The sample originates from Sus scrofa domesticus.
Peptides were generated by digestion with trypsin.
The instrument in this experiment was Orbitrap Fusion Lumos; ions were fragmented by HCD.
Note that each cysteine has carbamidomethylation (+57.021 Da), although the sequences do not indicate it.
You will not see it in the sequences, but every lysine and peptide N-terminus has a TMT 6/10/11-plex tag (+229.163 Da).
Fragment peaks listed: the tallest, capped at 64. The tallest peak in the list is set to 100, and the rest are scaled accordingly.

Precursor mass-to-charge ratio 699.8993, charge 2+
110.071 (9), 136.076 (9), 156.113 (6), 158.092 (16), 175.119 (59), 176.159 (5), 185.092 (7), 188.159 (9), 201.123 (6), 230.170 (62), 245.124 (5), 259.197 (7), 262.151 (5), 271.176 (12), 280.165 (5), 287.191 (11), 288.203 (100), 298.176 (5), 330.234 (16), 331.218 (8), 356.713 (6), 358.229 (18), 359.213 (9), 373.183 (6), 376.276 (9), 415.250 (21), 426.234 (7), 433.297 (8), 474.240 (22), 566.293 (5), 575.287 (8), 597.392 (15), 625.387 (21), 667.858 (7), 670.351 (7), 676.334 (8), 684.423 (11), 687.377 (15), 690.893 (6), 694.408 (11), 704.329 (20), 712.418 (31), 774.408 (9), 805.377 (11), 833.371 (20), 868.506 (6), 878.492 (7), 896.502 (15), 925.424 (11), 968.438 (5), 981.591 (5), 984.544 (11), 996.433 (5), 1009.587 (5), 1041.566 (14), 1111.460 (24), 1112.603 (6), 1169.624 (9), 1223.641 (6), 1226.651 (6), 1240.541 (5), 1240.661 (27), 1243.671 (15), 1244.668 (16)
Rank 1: GAGPLSPSIQSR
Confidence: confident, 99%
Next best: none in contention
Formula: C57[13C]4H104N17[15N]O19; Theoretical neutral mass: 1397.7830 Da; Backbone bonds with an ion: 9 of 11; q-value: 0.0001; Neutral mass: 1397.784 Da; Order not shown by the fragments: P4-L5, P7-S8
Marked peaks: {"y1-17": 158.092, "y1": 175.119, "whole tag": 230.170, "y2-17": 245.124, "a1": 259.197, "y2": 262.151, "internal PLS-18": 280.165, "b1": 287.191, "internal PLS": 298.176, "a2": 330.234, "b2": 358.229, "y3-17": 373.183, "b3": 415.250, "internal PSIQ": 426.234, "a5": 597.392, "b5": 625.387, "y6-17": 670.351, "a6": 684.423, "y6": 687.377, "precursor-18(2+)": 690.893, "b6-18": 694.408, "b6": 712.418, "y7": 774.408, "a8": 868.506, "b8-18": 878.492, "b8": 896.502, "a9": 981.591, "y9": 984.544, "b9": 1009.587, "y10": 1041.566, "y11": 1112.603}